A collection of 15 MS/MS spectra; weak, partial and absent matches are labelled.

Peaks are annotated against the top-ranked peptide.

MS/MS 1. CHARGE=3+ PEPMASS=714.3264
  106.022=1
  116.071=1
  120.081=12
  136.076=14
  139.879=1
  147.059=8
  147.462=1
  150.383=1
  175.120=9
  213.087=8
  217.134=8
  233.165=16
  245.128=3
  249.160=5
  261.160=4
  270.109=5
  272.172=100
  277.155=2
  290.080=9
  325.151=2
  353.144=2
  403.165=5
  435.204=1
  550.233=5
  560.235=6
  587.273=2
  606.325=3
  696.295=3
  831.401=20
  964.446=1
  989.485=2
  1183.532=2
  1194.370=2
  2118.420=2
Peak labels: [(175.120, "y1 +R"), (272.172, "y2 +P"), (587.273, "y5 +E[+14.0157]GD"), (831.401, "y7 +PF"), (261.160, "b2 +FI"), (435.204, "b3 +C[+71.0371]"), (550.233, "b4 +D"), (1183.532, "y11-H2O"), (233.165, "a2"), (213.087, "internal PD"), (217.134, "internal PF-CO"), (245.128, "internal PF"), (249.160, "internal IY-CO"), (270.109, "internal PDG"), (277.155, "internal IY"), (290.080, "internal C[+71.0371]D"), (403.165, "internal IC[+71.0371]D"), (560.235, "internal PFE[+14.0157]GD"), (120.081, "imm F"), (136.076, "imm Y")]
Possible identities:
* FIC[+71.0371]DIYNPDGTPFE[+14.0157]GDPR - 25%
* FIC[+71.0371]DIYNPDGTPFEGD[+14.0157]PR - 10%
Observed mass: 2139.957 Da

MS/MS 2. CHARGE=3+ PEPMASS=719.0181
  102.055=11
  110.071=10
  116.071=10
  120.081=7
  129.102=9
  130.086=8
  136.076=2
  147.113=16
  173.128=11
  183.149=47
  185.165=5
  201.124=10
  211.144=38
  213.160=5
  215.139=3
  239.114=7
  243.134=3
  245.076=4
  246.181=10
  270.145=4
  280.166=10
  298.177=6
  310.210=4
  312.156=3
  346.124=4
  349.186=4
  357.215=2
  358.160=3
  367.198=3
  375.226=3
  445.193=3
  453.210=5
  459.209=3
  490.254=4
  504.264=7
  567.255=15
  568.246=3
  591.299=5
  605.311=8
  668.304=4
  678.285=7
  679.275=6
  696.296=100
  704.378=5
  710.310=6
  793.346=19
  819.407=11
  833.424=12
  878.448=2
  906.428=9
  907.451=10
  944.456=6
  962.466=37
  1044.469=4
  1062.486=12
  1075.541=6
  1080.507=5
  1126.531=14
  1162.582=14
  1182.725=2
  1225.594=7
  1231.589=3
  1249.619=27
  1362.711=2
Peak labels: -
Possible identities: no confident match
Observed mass: 2154.032 Da

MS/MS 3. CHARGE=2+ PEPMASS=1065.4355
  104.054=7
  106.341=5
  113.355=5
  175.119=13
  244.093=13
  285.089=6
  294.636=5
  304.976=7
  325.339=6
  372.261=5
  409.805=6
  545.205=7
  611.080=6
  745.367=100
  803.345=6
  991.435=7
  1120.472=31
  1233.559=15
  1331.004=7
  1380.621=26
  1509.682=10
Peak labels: [(175.119, "y1 +R"), (745.367, "y6"), (991.435, "y8 +MD"), (1120.472, "y9 +E"), (1233.559, "y10 +L"), (1380.621, "y11 +F"), (1509.682, "y12 +E"), (244.093, "internal EN"), (104.054, "imm M")]
Possible identities:
* MDENMEFLEMDPE[Methyl]MAQR - 35%
Observed mass: 2128.856 Da

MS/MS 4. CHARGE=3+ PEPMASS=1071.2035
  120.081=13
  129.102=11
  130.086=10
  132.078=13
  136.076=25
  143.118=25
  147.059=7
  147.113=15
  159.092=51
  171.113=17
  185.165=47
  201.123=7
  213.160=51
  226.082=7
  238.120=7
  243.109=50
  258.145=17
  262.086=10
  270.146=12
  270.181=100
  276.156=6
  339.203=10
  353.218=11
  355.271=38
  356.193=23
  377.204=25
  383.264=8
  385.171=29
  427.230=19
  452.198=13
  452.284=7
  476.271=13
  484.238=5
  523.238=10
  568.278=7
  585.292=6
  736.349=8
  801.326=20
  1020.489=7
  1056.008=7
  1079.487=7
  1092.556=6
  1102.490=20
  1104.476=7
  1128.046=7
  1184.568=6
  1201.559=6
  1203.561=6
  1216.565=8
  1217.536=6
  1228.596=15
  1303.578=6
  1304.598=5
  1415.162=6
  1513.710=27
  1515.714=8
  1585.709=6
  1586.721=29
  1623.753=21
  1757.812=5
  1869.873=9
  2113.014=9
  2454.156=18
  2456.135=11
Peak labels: [(147.113, "y1 +K"), (276.156, "y2 +E"), (377.204, "y3 +T"), (476.271, "y4 +V"), (736.349, "y6 +ME"), (1079.487, "y9 +DEV"), (1216.565, "y10 +H"), (1303.578, "y11 +S"), (1513.710, "y13 +PL"), (1869.873, "y16 +LDQ"), (1020.489, "y18^2+ +GI"), (1056.008, "y19^2+ +A"), (1184.568, "y22^2+ +N[+0.9840]AA"), (1415.162, "y26^2+"), (213.160, "b2 +VL"), (270.181, "b3 +G"), (383.264, "b4 +I"), (129.102, "y1-H2O"), (130.086, "y1-NH3"), (258.145, "y2-H2O"), (1623.753, "y14-H2O"), (452.284, "b5-H2O"), (185.165, "a2"), (355.271, "a4"), (143.118, "internal LG-CO"), (171.113, "internal LG"), (201.123, "internal IS"), (262.086, "internal SC[+71.0371]"), (339.203, "internal QPL")]
Possible identities:
* VLGISC[+71.0371]ISN[+0.9840]AAAGILDQPLSHDEVMEVTEK - 75%
* VLGISC[+71.0371]ISNAAAGILDQPLSHDEVMEVTEK isolated at M+1 - 10%
Observed mass: 3210.589 Da

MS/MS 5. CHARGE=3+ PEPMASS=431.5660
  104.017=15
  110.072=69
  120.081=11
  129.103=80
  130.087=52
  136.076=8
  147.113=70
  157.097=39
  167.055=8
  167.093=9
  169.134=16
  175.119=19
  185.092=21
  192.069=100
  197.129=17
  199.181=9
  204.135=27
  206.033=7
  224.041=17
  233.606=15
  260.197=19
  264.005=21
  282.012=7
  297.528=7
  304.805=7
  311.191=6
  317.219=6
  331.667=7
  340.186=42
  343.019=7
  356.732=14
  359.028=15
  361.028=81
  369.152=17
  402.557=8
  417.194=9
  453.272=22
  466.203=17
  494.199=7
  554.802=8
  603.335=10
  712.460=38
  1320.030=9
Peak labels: [(147.113, "y1 +K"), (260.197, "y2 +I"), (712.460, "y6"), (356.732, "y6^2+"), (554.802, "y10^2+"), (603.335, "y11^2+ +P"), (402.557, "y11^3+"), (185.092, "b2 +SP"), (129.103, "y1-H2O"), (130.087, "y1-NH3"), (157.097, "a2"), (340.186, "internal PVE[Methyl]"), (453.272, "internal PVE[Methyl]L"), (494.199, "internal PDSGH"), (110.072, "imm H")]
Possible identities:
* SPDSGHPVE[Methyl]LIK - 35%
Observed mass: 1291.676 Da

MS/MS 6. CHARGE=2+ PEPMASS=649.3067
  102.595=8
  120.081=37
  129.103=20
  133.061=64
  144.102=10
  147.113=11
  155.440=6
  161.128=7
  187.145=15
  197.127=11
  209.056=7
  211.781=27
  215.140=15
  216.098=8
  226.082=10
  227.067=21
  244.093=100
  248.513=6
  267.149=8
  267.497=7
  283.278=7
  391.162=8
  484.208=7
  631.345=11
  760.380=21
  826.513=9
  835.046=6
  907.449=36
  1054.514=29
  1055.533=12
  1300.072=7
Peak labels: [(147.113, "y1 +K"), (631.345, "y5"), (760.380, "y6 +E"), (907.449, "y7 +F"), (1054.514, "y8 +F"), (244.093, "b2 +DQ"), (391.162, "b3 +F"), (129.103, "y1-H2O"), (226.082, "b2-H2O"), (227.067, "b2-NH3"), (216.098, "a2"), (120.081, "imm F")]
Possible identities:
* DQFFEQNE[Methyl]VK - 75%
* DQFFE[Methyl]QNEVK - 10%
Observed mass: 1296.599 Da

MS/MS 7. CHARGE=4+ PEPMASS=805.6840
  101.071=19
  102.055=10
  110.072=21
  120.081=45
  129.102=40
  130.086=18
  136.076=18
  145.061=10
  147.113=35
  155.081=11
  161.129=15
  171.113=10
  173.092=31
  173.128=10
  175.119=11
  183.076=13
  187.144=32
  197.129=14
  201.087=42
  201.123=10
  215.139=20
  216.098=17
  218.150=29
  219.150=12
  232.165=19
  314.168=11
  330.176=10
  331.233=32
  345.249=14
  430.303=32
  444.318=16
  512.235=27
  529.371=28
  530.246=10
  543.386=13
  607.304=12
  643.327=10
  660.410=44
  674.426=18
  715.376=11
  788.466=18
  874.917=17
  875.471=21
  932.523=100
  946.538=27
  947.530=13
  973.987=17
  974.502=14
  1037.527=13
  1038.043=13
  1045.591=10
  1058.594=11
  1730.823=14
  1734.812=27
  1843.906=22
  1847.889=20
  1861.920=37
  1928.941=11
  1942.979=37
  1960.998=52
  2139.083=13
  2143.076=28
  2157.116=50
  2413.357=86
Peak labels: [(147.113, "y1 +K"), (218.150, "y2 +A"), (331.233, "y3 +L"), (430.303, "y4 +V"), (529.371, "y5 +V"), (660.410, "y6 +M"), (788.466, "y7 +Q"), (932.523, "y9 +GS"), (1045.591, "y10 +L"), (201.087, "b2 +EA"), (314.168, "b3 +I"), (530.246, "b5 +DT"), (643.327, "b6 +L"), (874.917, "b16^2+"), (1861.920, "b17 +L"), (1960.998, "b18 +V"), (1037.527, "b19^2+ +L"), (129.102, "y1-H2O"), (130.086, "y1-NH3"), (201.123, "y2-NH3"), (183.076, "b2-H2O"), (512.235, "b5-H2O"), (1730.823, "b16-H2O"), (1843.906, "b17-H2O"), (1942.979, "b18-H2O"), (2157.116, "b20-H2O"), (102.055, "a1"), (173.092, "a2"), (145.061, "internal GS"), (155.081, "internal GP"), (171.113, "internal LG"), (187.144, "internal TL-CO"), (197.129, "internal TL-H2O"), (215.139, "internal TL"), (216.098, "internal SQ"), (101.071, "imm Q"), (110.072, "imm H")]
Possible identities:
* EAIDTLKGEGPE[Methyl]DLHELVLTLGSQMVVLAK - 25%
* EAIDTLKGE[Methyl]GPEDLHELVLTLGSQMVVLAK - 25%
* EAIDTLKGEGPEDLHE[Methyl]LVLTLGSQMVVLAK - 25%
* EAIDTLKGEGPED[Methyl]LHELVLTLGSQMVVLAK - 10%
Observed mass: 3218.707 Da

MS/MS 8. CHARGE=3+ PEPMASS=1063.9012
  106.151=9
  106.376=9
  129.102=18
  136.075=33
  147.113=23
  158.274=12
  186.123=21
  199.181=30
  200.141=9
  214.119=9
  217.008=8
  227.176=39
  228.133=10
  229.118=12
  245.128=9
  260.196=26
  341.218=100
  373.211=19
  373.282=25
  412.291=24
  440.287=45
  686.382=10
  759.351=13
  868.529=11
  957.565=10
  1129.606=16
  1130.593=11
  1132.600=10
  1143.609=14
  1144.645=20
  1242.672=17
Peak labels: -
Possible identities: not identified
Observed mass: 3188.682 Da

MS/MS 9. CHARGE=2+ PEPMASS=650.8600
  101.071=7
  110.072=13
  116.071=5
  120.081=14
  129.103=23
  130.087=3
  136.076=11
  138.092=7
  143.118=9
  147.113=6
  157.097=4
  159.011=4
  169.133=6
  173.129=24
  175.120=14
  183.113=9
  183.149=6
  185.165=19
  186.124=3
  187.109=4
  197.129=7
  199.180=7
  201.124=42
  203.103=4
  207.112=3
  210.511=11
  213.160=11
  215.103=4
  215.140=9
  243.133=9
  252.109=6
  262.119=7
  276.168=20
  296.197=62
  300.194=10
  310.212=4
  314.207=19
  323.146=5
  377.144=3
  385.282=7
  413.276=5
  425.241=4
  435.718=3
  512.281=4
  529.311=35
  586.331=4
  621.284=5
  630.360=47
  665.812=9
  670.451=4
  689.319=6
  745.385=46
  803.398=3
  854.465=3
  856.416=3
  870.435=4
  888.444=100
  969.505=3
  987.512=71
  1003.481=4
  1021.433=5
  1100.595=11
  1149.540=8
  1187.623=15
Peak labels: [(175.120, "y1 +R"), (276.168, "y2 +T"), (529.311, "y5 +PGV"), (630.360, "y6 +T"), (745.385, "y7 +D"), (888.444, "y8 +E[Methyl]"), (987.512, "y9 +V"), (1100.595, "y10 +I"), (1187.623, "y11 +S"), (201.124, "b2 +IS"), (314.207, "b3 +I"), (413.276, "b4 +V"), (512.281, "y5-NH3"), (870.435, "y8-H2O"), (435.718, "y8-H2O^2+"), (969.505, "y9-H2O"), (183.113, "b2-H2O"), (296.197, "b3-H2O"), (173.129, "a2"), (385.282, "a4"), (129.103, "internal GV-CO"), (157.097, "internal GV"), (185.165, "internal IV-CO"), (213.160, "internal IV"), (215.140, "internal VE[Methyl]-CO"), (243.133, "internal VE[Methyl]"), (300.194, "internal SIV")]
Possible identities:
* ISIVE[Methyl]DTPGVTR - 90%
Elemental formula: C56H97N15O20; Observed mass: 1299.705 Da

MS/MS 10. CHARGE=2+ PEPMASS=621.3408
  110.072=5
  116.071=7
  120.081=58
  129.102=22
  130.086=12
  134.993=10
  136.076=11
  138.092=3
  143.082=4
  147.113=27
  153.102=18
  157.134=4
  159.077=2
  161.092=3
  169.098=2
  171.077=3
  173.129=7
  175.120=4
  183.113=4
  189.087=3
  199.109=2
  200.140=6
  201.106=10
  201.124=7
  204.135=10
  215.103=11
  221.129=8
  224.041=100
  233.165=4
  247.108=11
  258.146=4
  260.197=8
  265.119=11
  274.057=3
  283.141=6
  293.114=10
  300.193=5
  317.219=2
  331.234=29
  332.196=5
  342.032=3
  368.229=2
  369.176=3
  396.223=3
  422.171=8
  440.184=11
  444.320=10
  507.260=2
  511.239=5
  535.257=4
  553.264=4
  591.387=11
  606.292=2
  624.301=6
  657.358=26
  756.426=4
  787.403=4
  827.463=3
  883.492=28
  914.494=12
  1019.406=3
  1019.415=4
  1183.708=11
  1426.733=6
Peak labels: [(147.113, "y1 +K"), (657.358, "y6"), (756.426, "y7 +V"), (827.463, "y8 +A"), (914.494, "y9 +S"), (215.103, "b2 +VN[Deamidated]"), (129.102, "y1-H2O"), (130.086, "y1-NH3"), (300.193, "a3")]
Possible identities:
* VN[Deamidated]LSAVPANIDK - 98%
Elemental formula: C54H92N14O19; Observed mass: 1240.667 Da

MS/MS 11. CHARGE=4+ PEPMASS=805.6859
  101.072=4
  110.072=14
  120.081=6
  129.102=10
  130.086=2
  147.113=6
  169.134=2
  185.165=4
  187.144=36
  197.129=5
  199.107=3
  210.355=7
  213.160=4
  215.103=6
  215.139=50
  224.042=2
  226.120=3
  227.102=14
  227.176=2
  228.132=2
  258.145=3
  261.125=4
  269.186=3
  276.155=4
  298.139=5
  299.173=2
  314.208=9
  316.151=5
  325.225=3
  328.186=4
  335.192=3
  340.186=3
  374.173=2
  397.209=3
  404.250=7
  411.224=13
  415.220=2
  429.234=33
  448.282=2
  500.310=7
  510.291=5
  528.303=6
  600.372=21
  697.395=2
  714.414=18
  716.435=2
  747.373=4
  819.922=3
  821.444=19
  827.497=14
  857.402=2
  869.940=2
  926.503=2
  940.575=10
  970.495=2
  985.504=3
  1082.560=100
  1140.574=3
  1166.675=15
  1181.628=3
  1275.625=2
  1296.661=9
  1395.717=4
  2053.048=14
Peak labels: [(147.113, "y1 +K"), (276.155, "y2 +E"), (404.250, "y3 +K"), (600.372, "y5 +PV"), (714.414, "y6 +N"), (827.497, "y7 +L"), (940.575, "y8 +L"), (1166.675, "y10 +PE"), (857.402, "b8"), (1275.625, "b12"), (819.922, "b15^2+ +HLL"), (2053.048, "b19"), (129.102, "y1-H2O"), (130.086, "y1-NH3"), (258.145, "y2-H2O"), (215.139, "a2"), (298.139, "internal LSD-H2O"), (299.173, "internal LGQ"), (316.151, "internal LSD"), (325.225, "internal PVK"), (340.186, "internal PEL"), (415.220, "internal VLSD"), (101.072, "imm Q"), (110.072, "imm H"), (120.081, "imm F")]
Possible identities:
* ELGQDKADIFSAHLLVLSDPELLNPVKEK isolated at M+1 - 90%
Elemental formula: C145H236N36O46; Observed mass: 3218.714 Da (M+1 peak)

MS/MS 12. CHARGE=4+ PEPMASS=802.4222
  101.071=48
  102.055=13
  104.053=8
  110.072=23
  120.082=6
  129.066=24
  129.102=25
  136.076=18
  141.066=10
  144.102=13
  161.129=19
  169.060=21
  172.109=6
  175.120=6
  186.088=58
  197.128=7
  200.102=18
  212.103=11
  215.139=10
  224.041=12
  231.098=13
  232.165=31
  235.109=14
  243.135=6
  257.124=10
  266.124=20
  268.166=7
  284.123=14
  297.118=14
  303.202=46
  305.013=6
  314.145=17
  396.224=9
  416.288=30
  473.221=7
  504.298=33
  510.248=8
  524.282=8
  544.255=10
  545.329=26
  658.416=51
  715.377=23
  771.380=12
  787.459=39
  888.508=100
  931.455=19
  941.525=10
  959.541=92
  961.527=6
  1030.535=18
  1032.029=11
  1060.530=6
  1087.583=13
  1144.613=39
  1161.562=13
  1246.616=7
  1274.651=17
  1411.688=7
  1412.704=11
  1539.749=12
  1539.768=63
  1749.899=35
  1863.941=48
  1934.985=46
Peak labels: -
Possible identities: unknown
Observed mass: 3205.660 Da

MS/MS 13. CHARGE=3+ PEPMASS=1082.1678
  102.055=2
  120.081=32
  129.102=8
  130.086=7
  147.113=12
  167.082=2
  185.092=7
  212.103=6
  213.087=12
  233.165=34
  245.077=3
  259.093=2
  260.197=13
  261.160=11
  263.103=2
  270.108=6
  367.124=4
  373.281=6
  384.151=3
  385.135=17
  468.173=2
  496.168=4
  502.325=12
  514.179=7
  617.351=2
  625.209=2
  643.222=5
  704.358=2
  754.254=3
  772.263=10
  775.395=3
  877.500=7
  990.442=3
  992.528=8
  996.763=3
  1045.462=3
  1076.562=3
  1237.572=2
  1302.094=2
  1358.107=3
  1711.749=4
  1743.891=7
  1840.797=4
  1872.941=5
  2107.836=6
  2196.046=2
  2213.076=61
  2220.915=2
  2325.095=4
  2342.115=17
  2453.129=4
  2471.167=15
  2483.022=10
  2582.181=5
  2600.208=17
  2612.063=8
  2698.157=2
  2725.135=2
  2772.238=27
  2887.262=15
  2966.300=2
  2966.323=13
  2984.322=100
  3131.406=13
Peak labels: [(147.113, "y1 +K"), (260.197, "y2 +L"), (373.281, "y3 +L"), (502.325, "y4 +E"), (617.351, "y5 +D"), (877.500, "y7 +LF"), (992.528, "y8 +D"), (1743.891, "y14"), (1872.941, "y15 +E"), (2213.076, "y18 +PNE"), (2342.115, "y19 +E"), (2471.167, "y20 +E"), (2600.208, "y21 +E"), (1358.107, "y22^2+ +D"), (2772.238, "y23 +G"), (2887.262, "y24 +N[Deamidated]"), (2984.322, "y25 +P"), (3131.406, "y26 +F"), (261.160, "b2 +IF"), (129.102, "y1-H2O"), (130.086, "y1-NH3"), (2196.046, "y18-NH3"), (2325.095, "y19-NH3"), (2453.129, "y20-H2O"), (2582.181, "y21-H2O"), (2966.323, "y25-H2O"), (2725.135, "b23-H2O"), (233.165, "a2"), (185.092, "internal PN[Deamidated]-CO"), (212.103, "internal PN"), (213.087, "internal PN[Deamidated]"), (245.077, "internal DE"), (259.093, "internal EE"), (263.103, "internal FD"), (270.108, "internal PN[Deamidated]G"), (385.135, "internal PN[Deamidated]GD"), (514.179, "internal PN[Deamidated]GDE"), (643.222, "internal PN[Deamidated]GDEE"), (102.055, "imm E"), (120.081, "imm F")]
Possible identities:
* IFPN[Deamidated]GDEEEPNEEGLRFYDDLFDELLK - 90%
Elemental formula: C146H210N32O52; Observed mass: 3243.482 Da

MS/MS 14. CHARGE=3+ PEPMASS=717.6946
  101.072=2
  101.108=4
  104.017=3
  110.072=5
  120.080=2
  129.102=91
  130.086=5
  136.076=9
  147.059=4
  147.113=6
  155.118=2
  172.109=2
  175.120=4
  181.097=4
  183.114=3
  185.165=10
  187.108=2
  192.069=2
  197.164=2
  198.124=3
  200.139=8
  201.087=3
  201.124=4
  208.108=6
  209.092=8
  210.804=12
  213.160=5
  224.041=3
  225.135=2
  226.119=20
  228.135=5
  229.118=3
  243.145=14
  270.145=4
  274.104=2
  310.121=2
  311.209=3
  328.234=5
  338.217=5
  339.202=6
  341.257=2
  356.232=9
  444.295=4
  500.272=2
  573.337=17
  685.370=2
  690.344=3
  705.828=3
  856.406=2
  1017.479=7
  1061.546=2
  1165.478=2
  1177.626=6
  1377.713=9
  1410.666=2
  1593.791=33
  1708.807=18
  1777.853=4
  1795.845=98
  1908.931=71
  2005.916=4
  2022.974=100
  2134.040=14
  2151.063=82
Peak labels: [(175.120, "y1 +R"), (573.337, "y5"), (1177.626, "y10"), (1377.713, "y12 +AE"), (1593.791, "y14 +SE"), (1708.807, "y15 +D"), (1795.845, "y16 +S"), (1908.931, "y17 +I"), (2022.974, "y18 +N"), (243.145, "b2 +KN"), (356.232, "b3 +I"), (1061.546, "y9-NH3"), (1777.853, "y16-H2O"), (225.135, "b2-H2O"), (226.119, "b2-NH3"), (338.217, "b3-H2O"), (339.202, "b3-NH3"), (101.108, "a1"), (328.234, "a3"), (2151.063, "precursor"), (183.114, "internal IS-H2O"), (187.108, "internal VS"), (200.139, "internal NI-CO"), (201.087, "internal EA"), (201.124, "internal IS"), (228.135, "internal NI"), (229.118, "internal EV"), (120.080, "imm F")]
Possible identities:
* KNISDSEAEVSRFDE[Methyl]AIAR - 30%
* KNISDSEAEVSRFDEAIAR[Methyl] - 10%
Observed mass: 2150.062 Da

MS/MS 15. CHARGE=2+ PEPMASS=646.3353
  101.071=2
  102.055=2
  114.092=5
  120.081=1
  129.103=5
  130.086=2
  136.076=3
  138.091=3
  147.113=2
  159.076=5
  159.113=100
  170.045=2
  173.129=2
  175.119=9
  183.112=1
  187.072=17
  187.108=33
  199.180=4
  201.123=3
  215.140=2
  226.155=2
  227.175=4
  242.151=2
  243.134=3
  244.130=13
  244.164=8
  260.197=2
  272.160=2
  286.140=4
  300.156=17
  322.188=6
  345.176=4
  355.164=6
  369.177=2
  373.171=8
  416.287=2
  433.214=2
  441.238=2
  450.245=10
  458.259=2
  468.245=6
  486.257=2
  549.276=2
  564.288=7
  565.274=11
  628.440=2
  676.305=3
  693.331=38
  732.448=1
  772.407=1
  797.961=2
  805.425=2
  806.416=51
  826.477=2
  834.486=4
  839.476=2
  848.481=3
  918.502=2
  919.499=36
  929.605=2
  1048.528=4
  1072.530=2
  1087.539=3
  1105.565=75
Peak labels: [(175.119, "y1 +R"), (322.188, "y2 +F"), (450.245, "y3 +Q"), (565.274, "y4 +N[Deamidated]"), (693.331, "y5 +Q"), (806.416, "y6 +L"), (919.499, "y7 +L"), (1105.565, "y9 +GE"), (187.108, "b2 +SV"), (244.130, "b3 +G"), (373.171, "b4 +E"), (486.257, "b5 +L"), (433.214, "y3-NH3"), (676.305, "y5-NH3"), (355.164, "b4-H2O"), (468.245, "b5-H2O"), (159.113, "a2"), (345.176, "a4"), (458.259, "a5"), (159.076, "internal GE-CO"), (187.072, "internal GE"), (199.180, "internal LL-CO"), (215.140, "internal EL-CO"), (227.175, "internal LL"), (242.151, "internal LQ"), (243.134, "internal EL"), (286.140, "internal VGE"), (300.156, "internal GEL"), (101.071, "imm Q"), (102.055, "imm E"), (120.081, "imm F")]
Possible identities:
* SVGELLQN[Deamidated]QFR - 70%
* SVGELLQ[Deamidated]NQFR - 25%
Observed mass: 1290.656 Da

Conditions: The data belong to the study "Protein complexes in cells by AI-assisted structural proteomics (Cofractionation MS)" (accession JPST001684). Origin (species): Bacillus subtilis subsp. subtilis str. 168. Proteins were subjected to digestion with trypsin. Instrument used: Q Exactive.